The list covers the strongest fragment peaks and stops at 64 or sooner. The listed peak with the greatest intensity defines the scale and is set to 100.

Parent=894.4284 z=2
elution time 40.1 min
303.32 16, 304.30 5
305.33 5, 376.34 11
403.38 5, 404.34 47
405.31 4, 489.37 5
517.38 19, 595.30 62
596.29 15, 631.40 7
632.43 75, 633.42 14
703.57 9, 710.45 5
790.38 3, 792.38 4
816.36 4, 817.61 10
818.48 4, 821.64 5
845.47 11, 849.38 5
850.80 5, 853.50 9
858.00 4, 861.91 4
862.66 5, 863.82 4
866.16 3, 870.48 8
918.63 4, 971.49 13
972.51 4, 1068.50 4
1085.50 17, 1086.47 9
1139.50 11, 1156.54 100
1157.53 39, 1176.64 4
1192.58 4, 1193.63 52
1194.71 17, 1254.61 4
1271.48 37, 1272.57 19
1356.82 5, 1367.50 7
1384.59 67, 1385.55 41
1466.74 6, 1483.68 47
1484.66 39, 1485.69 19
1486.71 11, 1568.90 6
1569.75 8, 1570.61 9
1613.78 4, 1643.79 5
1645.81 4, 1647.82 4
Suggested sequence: [+304.2054]-VLDANTC[+57.0215]DYEQR
Match probability: 0.99
Modified residues: an iTRAQ 8-plex tag on the N-terminus and carbamidomethylation on C7
Calculated mass: 1786.8463 Da
Explained intensity: 75%
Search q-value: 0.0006
Neutral mass: 1786.842 Da
Assignments:
303.32 16 y2, 304.30 5 ?
305.33 5 ?, 376.34 11 a1
403.38 5 ?, 404.34 47 b1
405.31 4 b1 isotope, 489.37 5 a2
517.38 19 b2, 595.30 62 y4
596.29 15 y4 isotope, 631.40 7 ?
632.43 75 b3, 633.42 14 b3 isotope
703.57 9 b4, 710.45 5 y5
790.38 3 ?, 792.38 4 ?
816.36 4 ?, 817.61 10 b5
818.48 4 b5 isotope, 821.64 5 ?
845.47 11 ?, 849.38 5 ?
850.80 5 ?, 853.50 9 ?
858.00 4 ?, 861.91 4 ?
862.66 5 ?, 863.82 4 ?
866.16 3 ?, 870.48 8 y6
918.63 4 b6, 971.49 13 y7
972.51 4 y7 isotope, 1068.50 4 y8-NH3
1085.50 17 y8, 1086.47 9 y8 isotope
1139.50 11 y9-NH3, 1156.54 100 y9
1157.53 39 y9 isotope, 1176.64 4 b8-NH3
1192.58 4 ?, 1193.63 52 b8
1194.71 17 b8 isotope, 1254.61 4 y10-NH3
1271.48 37 y10, 1272.57 19 y10 isotope
1356.82 5 b9, 1367.50 7 y11-NH3
1384.59 67 y11, 1385.55 41 y11 isotope
1466.74 6 ?, 1483.68 47 ?
1484.66 39 ?, 1485.69 19 ?
1486.71 11 ?, 1568.90 6 ?
1569.75 8 ?, 1570.61 9 ?
1613.78 4 b11, 1643.79 5 ?
1645.81 4 ?, 1647.82 4 ?

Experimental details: Sample origin: Rattus rattus. Recorded for this sample: material: INS-1E insulinoma cells; strain: INS-1E. Proteins were digested with trypsin. MS/MS on LTQ Orbitrap Velos, fragmentation by CID. Low-resolution MS/MS; allow 0.5 m/z on fragment masses.